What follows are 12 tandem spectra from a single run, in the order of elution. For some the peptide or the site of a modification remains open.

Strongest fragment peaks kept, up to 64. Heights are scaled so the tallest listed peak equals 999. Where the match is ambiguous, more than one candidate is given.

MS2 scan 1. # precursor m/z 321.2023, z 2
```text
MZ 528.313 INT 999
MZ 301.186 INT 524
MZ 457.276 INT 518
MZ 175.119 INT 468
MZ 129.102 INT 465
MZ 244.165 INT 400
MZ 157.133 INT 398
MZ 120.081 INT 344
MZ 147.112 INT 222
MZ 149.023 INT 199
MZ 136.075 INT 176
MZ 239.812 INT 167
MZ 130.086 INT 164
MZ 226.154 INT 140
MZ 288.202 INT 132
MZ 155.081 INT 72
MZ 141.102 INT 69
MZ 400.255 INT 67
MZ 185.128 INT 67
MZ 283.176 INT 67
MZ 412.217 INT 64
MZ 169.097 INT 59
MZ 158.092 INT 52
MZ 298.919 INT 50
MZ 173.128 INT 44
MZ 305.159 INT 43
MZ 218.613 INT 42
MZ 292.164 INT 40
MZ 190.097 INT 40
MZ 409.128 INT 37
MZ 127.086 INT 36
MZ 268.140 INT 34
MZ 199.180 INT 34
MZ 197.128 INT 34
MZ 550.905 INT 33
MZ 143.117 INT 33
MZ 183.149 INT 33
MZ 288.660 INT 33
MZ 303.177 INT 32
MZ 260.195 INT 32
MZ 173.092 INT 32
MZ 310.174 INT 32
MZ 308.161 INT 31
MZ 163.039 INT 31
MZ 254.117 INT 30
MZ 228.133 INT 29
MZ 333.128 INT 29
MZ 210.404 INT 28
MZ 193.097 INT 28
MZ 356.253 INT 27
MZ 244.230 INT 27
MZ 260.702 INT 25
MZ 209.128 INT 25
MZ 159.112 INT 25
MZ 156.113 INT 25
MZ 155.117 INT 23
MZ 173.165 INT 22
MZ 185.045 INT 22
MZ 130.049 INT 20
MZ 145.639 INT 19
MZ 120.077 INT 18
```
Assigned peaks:
y1 +K: 147.112
y2 +P: 244.165
y3 +G: 301.186
y4 +V: 400.255
y5 +G: 457.276
y6 +A: 528.313
b2 +LA: 185.128
y1-18: 129.102
y1-17: 130.086
y2-18: 226.154
y3-18: 283.176
a2: 157.133
int(GP-28): 127.086
int(GP): 155.081
int(AGV): 228.133
Rank 1: LAGVGPK
Est. probability: 0.99
Calculated monoisotopic mass: 640.3908 Da
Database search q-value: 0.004
Stretches of unproven order: none

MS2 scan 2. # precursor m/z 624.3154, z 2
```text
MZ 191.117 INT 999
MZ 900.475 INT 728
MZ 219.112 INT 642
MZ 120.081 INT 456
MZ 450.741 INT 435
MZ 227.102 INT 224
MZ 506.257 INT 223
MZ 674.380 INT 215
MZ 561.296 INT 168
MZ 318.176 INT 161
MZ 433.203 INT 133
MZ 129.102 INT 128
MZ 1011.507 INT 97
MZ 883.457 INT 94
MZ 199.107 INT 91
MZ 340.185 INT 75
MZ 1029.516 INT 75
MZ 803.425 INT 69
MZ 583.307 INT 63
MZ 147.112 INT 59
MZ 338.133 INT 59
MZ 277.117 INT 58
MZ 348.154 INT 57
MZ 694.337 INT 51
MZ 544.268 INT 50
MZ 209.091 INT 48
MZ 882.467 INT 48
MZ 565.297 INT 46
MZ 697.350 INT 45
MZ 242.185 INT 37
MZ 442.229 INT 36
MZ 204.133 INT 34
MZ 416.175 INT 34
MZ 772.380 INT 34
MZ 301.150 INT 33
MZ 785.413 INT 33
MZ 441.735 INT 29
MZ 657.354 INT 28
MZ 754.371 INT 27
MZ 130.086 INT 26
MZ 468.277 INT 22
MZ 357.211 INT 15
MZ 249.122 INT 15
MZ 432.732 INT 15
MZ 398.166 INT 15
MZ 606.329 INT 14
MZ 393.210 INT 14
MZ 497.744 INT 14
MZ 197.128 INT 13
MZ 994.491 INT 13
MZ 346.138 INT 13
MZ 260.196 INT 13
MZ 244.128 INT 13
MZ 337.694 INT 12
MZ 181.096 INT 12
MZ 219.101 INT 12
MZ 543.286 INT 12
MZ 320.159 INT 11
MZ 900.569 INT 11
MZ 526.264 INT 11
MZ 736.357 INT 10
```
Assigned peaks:
y1 +K: 147.112
y2 +G: 204.133
y3 +N: 318.176
y4 +D: 433.203
y5 +K: 561.296
y6 +I: 674.380
y6(2+): 337.694
y7 +E: 803.425
y8 +P: 900.475
y8(2+): 450.741
y9 +E: 1029.516
b2 +AF: 219.112
b3 +E: 348.154
y1-18: 129.102
y1-17: 130.086
y3-17: 301.150
y4-17: 416.175
y5-18: 543.286
y5-17: 544.268
y6-17: 657.354
y7-18: 785.413
y7-18(2+): 393.210
y8-18: 882.467
y8-18(2+): 441.735
y8-17(2+): 442.229
y9-18: 1011.507
y9-18(2+): 506.257
a2: 191.117
a3: 320.159
int(EP-28): 199.107
int(EP-18): 209.091
int(EP): 227.102
int(IK): 242.185
int(KD): 244.128
int(FE-28): 249.122
int(FE): 277.117
int(PEI): 340.185
int(IKD): 357.211
int(PEIK): 468.277
int(PEIKD): 583.307
int(PEIKDN): 697.350
imm F: 120.081
Rank 1: AFEPEIKDNGK
Est. probability: 0.99
Calculated monoisotopic mass: 1246.6194 Da
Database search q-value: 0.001
Stretches of unproven order: A1-F2

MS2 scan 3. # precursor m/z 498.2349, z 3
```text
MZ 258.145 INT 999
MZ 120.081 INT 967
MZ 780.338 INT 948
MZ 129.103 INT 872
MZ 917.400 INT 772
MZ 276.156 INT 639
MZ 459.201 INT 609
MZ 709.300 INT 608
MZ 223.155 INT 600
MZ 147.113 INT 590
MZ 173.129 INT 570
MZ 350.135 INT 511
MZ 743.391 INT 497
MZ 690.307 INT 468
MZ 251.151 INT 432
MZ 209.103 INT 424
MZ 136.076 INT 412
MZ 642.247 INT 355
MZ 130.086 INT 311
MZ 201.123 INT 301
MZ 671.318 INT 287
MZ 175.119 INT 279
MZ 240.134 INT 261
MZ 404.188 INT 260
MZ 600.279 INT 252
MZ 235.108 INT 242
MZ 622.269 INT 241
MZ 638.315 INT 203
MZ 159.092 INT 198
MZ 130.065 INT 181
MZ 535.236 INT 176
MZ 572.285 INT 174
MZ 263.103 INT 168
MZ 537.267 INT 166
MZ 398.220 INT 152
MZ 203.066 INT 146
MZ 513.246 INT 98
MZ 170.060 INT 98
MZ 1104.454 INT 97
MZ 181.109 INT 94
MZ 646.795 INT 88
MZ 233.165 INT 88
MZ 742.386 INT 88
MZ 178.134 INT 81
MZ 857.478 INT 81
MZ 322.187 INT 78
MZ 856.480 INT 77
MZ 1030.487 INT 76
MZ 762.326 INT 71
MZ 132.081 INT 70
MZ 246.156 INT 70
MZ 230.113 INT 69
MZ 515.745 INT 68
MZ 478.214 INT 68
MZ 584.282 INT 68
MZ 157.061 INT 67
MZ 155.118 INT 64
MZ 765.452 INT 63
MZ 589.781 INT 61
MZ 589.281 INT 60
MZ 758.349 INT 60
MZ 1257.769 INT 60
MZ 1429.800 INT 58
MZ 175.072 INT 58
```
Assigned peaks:
y1 +K: 147.113
y2 +E: 276.156
y4 +SD: 478.214
y5 +G: 535.236
y6 +S: 622.269
y7 +S: 709.300
y8 +A: 780.338
y9 +H: 917.400
y9(2+): 459.201
y10 +L: 1030.487
y10(2+): 515.745
y11(2+) +F: 589.281
y12(2+) +D: 646.795
y13(2+) +S: 690.307
b2 +LS: 201.123
y1-18: 129.103
y1-17: 130.086
y2-18: 258.145
y8-18: 762.326
a2: 173.129
int(SS-18): 157.061
int(SS): 175.072
int(HA-28): 181.109
int(SD): 203.066
int(HA): 209.103
int(LH-28): 223.155
int(DF-28): 235.108
int(LH): 251.151
int(DF): 263.103
int(LHA): 322.187
int(SDF): 350.135
int(FLH): 398.220
int(DFLH): 513.246
imm F: 120.081
y11(2+) M+1: 589.781
Rank 1: LSDFLHASSGSDEK
Est. probability: 0.75
Other candidates: anything else, 0.25

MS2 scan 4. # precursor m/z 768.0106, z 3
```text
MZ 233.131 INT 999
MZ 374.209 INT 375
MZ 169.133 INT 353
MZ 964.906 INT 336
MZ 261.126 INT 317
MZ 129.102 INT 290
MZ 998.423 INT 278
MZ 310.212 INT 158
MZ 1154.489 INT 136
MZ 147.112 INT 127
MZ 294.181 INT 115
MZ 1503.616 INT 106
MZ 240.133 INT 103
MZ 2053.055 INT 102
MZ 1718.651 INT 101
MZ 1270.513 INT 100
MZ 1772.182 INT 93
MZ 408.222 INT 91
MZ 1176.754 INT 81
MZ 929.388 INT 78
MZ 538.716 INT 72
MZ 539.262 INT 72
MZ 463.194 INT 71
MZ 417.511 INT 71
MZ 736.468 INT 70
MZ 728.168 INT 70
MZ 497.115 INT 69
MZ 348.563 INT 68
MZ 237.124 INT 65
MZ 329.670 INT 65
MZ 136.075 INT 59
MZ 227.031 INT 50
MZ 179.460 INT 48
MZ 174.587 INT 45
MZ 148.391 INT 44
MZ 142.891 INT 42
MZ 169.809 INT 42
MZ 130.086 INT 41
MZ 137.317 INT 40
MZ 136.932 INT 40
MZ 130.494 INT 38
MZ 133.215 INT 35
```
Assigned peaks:
y1 +K: 147.112
y2 +F: 294.181
y3 +N: 408.222
y4 +M: 539.262
y10: 1154.489
b2 +M(+15.99)L: 261.126
b3 +I: 374.209
y1-18: 129.102
y1-17: 130.086
b3-64: 310.212
a2: 233.131
Rank 1: M(+15.99)LIASEEKNN(+0.98)GSQNNDMNFK via the M+1 peak
Est. probability: 0.75
Other candidates: M(+15.99)LIASEEKN(+0.98)NGSQNNDMNFK via the M+1 peak, 0.10

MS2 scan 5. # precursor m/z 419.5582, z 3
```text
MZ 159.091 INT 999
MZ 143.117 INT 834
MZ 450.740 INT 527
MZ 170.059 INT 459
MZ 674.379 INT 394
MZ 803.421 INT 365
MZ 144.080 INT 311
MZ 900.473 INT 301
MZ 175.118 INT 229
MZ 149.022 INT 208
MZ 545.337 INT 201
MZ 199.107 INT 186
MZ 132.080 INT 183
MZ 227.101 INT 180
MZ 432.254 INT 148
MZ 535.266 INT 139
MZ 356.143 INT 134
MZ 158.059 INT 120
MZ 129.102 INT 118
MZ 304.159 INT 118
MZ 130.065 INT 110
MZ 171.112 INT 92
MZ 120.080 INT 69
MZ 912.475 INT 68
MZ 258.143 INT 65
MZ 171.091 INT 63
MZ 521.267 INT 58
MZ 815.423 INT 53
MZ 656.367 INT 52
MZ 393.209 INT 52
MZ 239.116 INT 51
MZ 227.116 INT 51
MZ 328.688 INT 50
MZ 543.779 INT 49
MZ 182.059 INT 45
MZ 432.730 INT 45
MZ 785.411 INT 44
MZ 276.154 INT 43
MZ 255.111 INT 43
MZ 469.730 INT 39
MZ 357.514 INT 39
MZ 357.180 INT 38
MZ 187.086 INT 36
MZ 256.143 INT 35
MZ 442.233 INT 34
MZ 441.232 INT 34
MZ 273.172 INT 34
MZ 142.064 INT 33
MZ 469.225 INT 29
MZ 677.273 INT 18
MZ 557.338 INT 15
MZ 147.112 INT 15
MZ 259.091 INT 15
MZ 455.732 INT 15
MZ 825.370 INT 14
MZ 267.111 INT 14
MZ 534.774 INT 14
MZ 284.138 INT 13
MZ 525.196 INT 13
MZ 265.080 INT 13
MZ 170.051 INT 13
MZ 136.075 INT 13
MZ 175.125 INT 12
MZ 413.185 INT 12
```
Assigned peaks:
y1 +R: 175.118
y2 +E: 304.159
y3 +K: 432.254
y4 +I: 545.337
y4(2+): 273.172
y5 +E: 674.379
y6 +E: 803.421
y7 +P: 900.473
y7(2+): 450.740
y8(2+) +W: 543.779
b2 +GI: 171.112
y5-18: 656.367
y5-18(2+): 328.688
y6-18: 785.411
y6-18(2+): 393.209
y8-18(2+): 534.774
y8-17(2+): 535.266
a2: 143.117
int(PE-28): 199.107
int(PE): 227.101
int(WP-28): 256.143
int(KE): 258.143
int(EE): 259.091
int(WP): 284.138
int(PEE): 356.143
int(PEEI): 469.225
imm W: 159.091
Rank 1: GIWPEEIKER
Est. probability: 0.99
Calculated monoisotopic mass: 1255.6561 Da
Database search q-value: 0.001
Stretches of unproven order: G1-I2

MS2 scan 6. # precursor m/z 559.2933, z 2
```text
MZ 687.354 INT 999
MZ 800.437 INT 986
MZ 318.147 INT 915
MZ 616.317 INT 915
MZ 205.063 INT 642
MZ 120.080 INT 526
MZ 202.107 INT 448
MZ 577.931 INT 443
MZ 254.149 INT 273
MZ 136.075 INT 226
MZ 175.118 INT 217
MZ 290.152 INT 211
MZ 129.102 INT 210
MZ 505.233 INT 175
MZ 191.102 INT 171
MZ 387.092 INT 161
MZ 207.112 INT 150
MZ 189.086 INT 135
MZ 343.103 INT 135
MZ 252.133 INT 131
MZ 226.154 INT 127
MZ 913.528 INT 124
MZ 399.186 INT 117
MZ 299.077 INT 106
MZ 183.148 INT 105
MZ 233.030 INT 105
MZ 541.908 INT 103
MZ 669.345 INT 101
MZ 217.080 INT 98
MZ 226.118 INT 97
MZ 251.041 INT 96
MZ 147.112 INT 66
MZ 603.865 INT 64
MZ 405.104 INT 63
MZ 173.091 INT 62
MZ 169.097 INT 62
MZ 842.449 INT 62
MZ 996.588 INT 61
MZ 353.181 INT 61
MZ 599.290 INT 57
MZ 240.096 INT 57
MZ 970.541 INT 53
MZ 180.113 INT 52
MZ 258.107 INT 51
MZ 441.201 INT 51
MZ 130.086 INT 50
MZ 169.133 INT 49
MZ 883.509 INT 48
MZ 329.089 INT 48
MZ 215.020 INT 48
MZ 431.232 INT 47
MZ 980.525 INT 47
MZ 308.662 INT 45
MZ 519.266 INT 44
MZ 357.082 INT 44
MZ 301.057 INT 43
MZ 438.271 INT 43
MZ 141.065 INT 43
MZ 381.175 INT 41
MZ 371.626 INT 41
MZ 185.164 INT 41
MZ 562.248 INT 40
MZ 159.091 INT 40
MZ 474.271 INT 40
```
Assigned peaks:
y1 +R: 175.118
y4 +WTG: 519.266
y5 +P: 616.317
y5(2+): 308.662
y6 +A: 687.354
y7 +I: 800.437
y8 +L: 913.528
y9 +G: 970.541
b2 +M(+15.99)G: 205.063
b3 +L: 318.147
b4 +I: 431.232
y5-17: 599.290
y6-18: 669.345
b2-64: 141.065
b3-64: 254.149
b5-64: 438.271
a3: 290.152
int(AP): 169.097
imm W: 159.091
Rank 1: M(+15.99)GLIAPWTGR
Est. probability: 0.99
Calculated monoisotopic mass: 1116.5750 Da
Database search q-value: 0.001
Stretches of unproven order: W7-G9

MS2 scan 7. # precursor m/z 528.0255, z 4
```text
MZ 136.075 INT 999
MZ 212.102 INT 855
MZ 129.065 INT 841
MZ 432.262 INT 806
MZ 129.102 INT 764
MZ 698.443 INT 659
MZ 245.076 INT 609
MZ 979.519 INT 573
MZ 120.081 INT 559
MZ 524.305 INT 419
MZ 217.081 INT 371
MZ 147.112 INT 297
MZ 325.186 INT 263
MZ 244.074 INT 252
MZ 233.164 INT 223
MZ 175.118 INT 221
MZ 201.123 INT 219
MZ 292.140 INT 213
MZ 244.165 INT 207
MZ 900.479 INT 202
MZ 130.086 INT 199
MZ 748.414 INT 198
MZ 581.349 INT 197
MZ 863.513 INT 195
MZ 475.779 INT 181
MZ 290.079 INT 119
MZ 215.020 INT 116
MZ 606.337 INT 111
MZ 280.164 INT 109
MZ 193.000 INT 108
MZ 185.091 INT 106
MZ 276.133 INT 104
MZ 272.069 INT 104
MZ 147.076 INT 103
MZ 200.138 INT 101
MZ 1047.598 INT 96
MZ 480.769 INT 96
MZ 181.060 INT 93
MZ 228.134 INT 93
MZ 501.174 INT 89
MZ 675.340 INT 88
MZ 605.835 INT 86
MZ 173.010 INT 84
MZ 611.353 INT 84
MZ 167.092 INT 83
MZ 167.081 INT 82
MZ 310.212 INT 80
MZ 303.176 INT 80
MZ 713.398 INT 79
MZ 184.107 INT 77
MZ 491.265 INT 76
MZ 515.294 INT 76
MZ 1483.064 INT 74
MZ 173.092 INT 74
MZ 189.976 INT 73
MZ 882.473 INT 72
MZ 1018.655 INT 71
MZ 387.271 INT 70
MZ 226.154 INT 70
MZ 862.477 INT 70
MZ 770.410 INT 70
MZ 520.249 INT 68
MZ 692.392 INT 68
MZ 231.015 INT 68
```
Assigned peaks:
y1 +K: 147.112
y7: 882.473
y8 +P: 979.519
y13(2+): 748.414
b2 +EC(+57.02): 290.079
b4 +PN: 501.174
y1-18: 129.102
y1-17: 130.086
b2-18: 272.069
imm F: 120.081
Rank 1: EC(+57.02)PNIAGFIKPH(+57.02)IDEALK
Est. probability: 0.25
Other candidates: EC(+57.02)PNIAGFIKPHIDE(+57.02)ALK, 0.05; anything else, 0.70
The site of the modification is ambiguous.

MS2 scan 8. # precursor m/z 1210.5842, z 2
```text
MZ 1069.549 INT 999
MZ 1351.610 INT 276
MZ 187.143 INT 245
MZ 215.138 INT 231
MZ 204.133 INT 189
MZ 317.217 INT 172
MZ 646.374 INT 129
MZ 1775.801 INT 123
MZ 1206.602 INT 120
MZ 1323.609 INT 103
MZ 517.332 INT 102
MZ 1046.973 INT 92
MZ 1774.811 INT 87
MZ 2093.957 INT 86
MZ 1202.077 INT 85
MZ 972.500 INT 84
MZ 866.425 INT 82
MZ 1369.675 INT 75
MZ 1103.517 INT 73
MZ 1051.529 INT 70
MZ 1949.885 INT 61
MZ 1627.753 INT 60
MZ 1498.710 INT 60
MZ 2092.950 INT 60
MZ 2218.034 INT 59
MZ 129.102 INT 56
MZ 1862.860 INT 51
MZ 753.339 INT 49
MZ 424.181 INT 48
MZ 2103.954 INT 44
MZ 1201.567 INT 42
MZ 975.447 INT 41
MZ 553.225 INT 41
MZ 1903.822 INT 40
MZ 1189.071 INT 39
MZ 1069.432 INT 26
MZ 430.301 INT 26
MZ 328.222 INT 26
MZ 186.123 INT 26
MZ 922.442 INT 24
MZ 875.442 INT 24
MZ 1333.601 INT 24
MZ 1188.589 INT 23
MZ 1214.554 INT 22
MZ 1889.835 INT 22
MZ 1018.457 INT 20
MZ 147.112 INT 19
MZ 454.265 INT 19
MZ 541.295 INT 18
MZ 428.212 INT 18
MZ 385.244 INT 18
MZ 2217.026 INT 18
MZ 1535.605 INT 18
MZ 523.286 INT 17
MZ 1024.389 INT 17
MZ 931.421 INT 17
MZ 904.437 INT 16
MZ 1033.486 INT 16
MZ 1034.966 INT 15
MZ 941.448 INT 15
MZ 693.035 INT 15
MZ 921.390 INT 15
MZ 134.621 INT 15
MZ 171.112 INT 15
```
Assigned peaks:
y1 +K: 147.112
y2 +G: 204.133
y3 +L: 317.217
y4 +L: 430.301
y5 +S: 517.332
y6 +E: 646.374
y8 +ND: 875.442
y9 +P: 972.500
y10 +P: 1069.549
y11 +H: 1206.602
y12 +Y: 1369.675
y13 +E: 1498.710
y14 +E: 1627.753
y18(2+): 1018.457
y19 +G: 2092.950
y19(2+): 1046.973
y20(2+) +I: 1103.517
b2 +TL: 215.138
b3 +I: 328.222
b4 +G: 385.244
b9: 922.442
b11 +EY: 1214.554
b12 +H: 1351.610
b17: 1903.822
b19 +SL: 2103.954
b20 +L: 2217.026
y1-18: 129.102
y2-18: 186.123
y10-18: 1051.529
y11-18: 1188.589
b5-18: 454.265
b6-18: 541.295
b9-18: 904.437
b10-18: 1033.486
b12-18: 1333.601
a2: 187.143
a12: 1323.609
precursor-18(2+): 1201.567
int(IG): 171.112
int(PPND): 424.181
int(PPNDE): 553.225
precursor-18(2+) M+1: 1202.077
y19 M+1: 2093.957
Rank 1: TLIGSSSFEEYHPPNDESLLGK
Est. probability: 0.99
Calculated monoisotopic mass: 2419.1543 Da
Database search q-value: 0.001
Stretches of unproven order: T1-L2, S5-F8, N15-D16

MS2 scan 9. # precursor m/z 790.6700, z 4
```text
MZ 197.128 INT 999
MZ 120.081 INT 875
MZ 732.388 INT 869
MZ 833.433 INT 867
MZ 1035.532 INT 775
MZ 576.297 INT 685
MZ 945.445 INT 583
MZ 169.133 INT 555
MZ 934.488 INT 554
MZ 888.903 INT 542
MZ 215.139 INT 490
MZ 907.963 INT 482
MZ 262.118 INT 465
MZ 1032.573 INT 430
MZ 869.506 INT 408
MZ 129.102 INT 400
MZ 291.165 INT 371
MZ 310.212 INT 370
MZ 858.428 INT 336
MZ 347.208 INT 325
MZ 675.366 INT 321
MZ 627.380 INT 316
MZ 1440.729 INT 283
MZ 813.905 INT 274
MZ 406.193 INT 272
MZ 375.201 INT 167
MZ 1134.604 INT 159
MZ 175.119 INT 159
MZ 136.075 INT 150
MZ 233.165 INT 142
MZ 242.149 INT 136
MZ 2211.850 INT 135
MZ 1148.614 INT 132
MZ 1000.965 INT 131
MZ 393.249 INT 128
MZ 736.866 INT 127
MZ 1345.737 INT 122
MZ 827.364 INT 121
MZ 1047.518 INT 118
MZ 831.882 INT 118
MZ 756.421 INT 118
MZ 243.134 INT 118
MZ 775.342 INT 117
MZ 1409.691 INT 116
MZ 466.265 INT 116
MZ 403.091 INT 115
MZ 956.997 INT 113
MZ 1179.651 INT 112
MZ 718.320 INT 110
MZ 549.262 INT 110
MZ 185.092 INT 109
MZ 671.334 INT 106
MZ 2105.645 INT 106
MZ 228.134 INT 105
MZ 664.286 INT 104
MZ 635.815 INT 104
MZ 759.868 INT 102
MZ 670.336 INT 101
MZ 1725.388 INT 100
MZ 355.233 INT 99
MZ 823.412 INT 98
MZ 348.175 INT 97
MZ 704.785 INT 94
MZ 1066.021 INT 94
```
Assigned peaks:
y3 +SGK: 291.165
y4 +D: 406.193
y6 +GL: 576.297
y7 +V: 675.366
y8 +G: 732.388
y9 +T: 833.433
y10 +T: 934.488
y11 +T: 1035.532
y12 +I: 1148.614
b3 +GGF: 262.118
b4 +I: 375.201
b13(2+): 736.866
b16(2+) +TAA: 858.428
b17(2+) +V: 907.963
y1-18: 129.102
b15-18(2+): 813.905
a4: 347.208
int(VP-28): 169.133
int(PS): 185.092
int(VP): 197.128
int(IT): 215.139
int(VQ): 228.134
int(AAV): 242.149
int(IE): 243.134
int(PVI): 310.212
imm F: 120.081
Rank 1: GGFIC(+57.02)VQQRPSIETAAVPVITTTGVGLDSGK via the M+1 peak
Est. probability: 0.90
Calculated monoisotopic mass: 3157.6441 Da
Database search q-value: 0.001
Stretches of unproven order: G1-F3, C5-E13, T14-A16, P18-V19, G26-L27, S29-K31

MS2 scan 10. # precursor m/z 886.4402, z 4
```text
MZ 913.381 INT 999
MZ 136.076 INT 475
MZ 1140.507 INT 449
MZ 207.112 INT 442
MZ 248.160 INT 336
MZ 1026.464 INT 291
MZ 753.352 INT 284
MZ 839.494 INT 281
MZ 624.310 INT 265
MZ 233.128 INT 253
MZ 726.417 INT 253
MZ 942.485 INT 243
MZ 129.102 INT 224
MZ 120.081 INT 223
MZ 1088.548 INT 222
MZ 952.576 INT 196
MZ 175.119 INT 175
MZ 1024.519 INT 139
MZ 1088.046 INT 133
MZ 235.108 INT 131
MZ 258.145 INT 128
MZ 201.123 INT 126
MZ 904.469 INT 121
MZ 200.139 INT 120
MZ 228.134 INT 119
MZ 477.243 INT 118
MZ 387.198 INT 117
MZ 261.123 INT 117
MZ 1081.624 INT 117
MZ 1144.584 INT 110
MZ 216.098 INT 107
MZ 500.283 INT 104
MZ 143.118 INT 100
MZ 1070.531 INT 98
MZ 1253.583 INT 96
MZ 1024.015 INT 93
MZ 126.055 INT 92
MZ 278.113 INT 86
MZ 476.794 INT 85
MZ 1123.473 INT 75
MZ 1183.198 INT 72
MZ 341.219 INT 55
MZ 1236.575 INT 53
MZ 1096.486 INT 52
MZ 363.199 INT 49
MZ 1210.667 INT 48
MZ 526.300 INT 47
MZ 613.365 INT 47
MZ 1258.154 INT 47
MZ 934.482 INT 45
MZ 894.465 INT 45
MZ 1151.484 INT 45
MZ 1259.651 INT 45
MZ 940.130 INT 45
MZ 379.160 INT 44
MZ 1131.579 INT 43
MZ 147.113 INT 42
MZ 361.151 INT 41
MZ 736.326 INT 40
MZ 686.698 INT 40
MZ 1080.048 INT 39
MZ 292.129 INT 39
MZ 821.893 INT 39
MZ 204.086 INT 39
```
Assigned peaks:
y1 +R: 175.119
y3 +ST: 363.199
y4 +N: 477.243
y5 +F: 624.310
y6 +E: 753.352
y7 +C(+57.02): 913.381
y8 +I: 1026.464
y9 +N: 1140.507
y10 +L: 1253.583
b5: 526.300
b7 +TV: 726.417
b8 +L: 839.494
b9 +L: 952.576
b9(2+): 476.794
b10 +E: 1081.624
b11 +E: 1210.667
b17(2+): 942.485
b18(2+) +Y: 1024.015
b19(2+) +Q: 1088.046
b20(2+) +L: 1144.584
b22(2+) +LN: 1258.154
y6-17: 736.326
y9-17: 1123.473
y10-17: 1236.575
int(LN-28): 200.139
int(VT): 201.123
int(LN): 228.134
int(EK): 258.145
int(YQ): 292.129
int(LLN): 341.219
imm F: 120.081
imm Y: 136.076
b18(2+) M+1: 1024.519
b19(2+) M+1: 1088.548
Rank 1: KPNSVTVLLEETGEEKEYQLLNIC(+57.02)EFNSTR via the M+2 peak
Est. probability: 0.90
Calculated monoisotopic mass: 3539.7454 Da
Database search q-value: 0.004
Stretches of unproven order: K1-V5, T6-V7, T12-E17, S28-T29

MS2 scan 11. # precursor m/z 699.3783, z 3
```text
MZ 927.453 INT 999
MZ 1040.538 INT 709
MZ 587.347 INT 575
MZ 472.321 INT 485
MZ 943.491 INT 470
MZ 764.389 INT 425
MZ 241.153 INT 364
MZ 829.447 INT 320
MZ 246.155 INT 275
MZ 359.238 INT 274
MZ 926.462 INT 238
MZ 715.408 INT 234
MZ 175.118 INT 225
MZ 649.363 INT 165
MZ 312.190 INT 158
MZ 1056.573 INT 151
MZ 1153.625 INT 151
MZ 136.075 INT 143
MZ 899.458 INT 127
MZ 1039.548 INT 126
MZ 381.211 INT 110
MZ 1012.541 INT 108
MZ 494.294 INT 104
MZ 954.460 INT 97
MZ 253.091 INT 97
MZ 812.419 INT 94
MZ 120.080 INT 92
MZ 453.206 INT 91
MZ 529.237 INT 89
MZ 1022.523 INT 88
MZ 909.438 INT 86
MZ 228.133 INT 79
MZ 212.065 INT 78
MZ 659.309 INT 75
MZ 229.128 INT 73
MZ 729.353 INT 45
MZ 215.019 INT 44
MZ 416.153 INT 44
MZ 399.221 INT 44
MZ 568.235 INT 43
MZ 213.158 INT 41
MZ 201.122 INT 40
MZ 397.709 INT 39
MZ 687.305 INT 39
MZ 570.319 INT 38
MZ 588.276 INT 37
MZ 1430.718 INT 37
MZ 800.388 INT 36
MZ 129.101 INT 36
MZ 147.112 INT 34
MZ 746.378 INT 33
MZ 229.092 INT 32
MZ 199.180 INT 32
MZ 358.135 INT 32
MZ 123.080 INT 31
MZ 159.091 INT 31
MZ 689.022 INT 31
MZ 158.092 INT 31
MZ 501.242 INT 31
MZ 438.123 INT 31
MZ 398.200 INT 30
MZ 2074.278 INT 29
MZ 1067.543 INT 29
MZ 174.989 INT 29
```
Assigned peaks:
y1 +R: 175.118
y2 +A: 246.155
y3 +I: 359.238
y4 +L: 472.321
y5 +D: 587.347
y6 +Q: 715.408
y7 +N: 829.447
y8 +N: 943.491
y9 +L: 1056.573
b2 +(+27.99)-VL: 241.153
b3 +A: 312.190
b4 +S: 399.221
b6 +LH: 649.363
b7 +D: 764.389
b8 +Y: 927.453
b9 +I: 1040.538
b10 +L: 1153.625
y1-17: 158.092
y2-17: 229.128
y5-17: 570.319
y7-17: 812.419
y8-17: 926.462
y9-17: 1039.548
y12-17: 1430.718
b4-18: 381.211
b5-18: 494.294
b7-18: 746.378
b8-18: 909.438
b9-18: 1022.523
a2: 213.158
a8: 899.458
a9: 1012.541
int(SL): 201.122
int(LN): 228.133
int(NN): 229.092
int(HD): 253.091
int(NQD): 358.135
int(HDY): 416.153
int(SLHD): 453.206
int(LHDY): 529.237
imm Y: 136.075
Rank 1: (+27.99)-VLASLHDYILNNQDLIAR
Est. probability: 0.90
Calculated monoisotopic mass: 2095.1062 Da
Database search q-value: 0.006
Stretches of unproven order: V1-L2, L5-H6

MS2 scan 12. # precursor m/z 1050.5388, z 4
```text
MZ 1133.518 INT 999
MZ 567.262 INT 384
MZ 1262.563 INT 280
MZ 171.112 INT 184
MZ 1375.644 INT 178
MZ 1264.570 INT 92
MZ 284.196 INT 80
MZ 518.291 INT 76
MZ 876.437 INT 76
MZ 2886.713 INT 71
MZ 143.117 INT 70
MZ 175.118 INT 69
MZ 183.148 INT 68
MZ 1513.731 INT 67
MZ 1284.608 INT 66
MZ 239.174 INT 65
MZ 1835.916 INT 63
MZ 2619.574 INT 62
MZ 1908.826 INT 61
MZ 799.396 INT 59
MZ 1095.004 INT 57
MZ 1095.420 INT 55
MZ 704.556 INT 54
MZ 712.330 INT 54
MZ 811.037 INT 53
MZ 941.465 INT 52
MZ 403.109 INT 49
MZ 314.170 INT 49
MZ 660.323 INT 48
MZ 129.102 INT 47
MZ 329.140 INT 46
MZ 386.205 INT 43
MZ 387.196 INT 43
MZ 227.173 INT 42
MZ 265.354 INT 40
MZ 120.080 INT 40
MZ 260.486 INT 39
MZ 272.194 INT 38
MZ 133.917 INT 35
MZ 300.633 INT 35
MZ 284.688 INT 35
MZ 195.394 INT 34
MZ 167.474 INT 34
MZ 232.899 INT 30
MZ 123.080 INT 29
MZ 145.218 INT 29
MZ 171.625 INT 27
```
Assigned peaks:
y1 +R: 175.118
y4 +TIE: 518.291
y8: 876.437
y10 +PC(+57.02): 1133.518
y10(2+): 567.262
y11 +E: 1262.563
y12 +L: 1375.644
b2 +AV: 171.112
b3 +L: 284.196
b14: 1513.731
y7-18(2+): 386.205
a2: 143.117
int(IL): 227.173
int(VDV): 314.170
Rank 1: AVLPISEETDKDTNPIGVAVDVVTSGTILEPC(+57.02)SGVDTIER via the M+2 peak
Est. probability: 0.60
Other candidates: anything else, 0.40

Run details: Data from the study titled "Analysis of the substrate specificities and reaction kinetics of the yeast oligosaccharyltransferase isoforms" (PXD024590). This sample is of Saccharomyces cerevisiae origin. Recorded for this sample: strain: BY4742 derivative; material: purified oligosaccharyltransferase complex; genotype: OST3 complex only (ost6 deletion, OST3 overexpression, OST4-1D4 tag); extract: tryptic peptides, EndoH deglycosylated. Peptides were produced with trypsin as the protease. Recorded with HCD fragmentation (instrument: Q Exactive).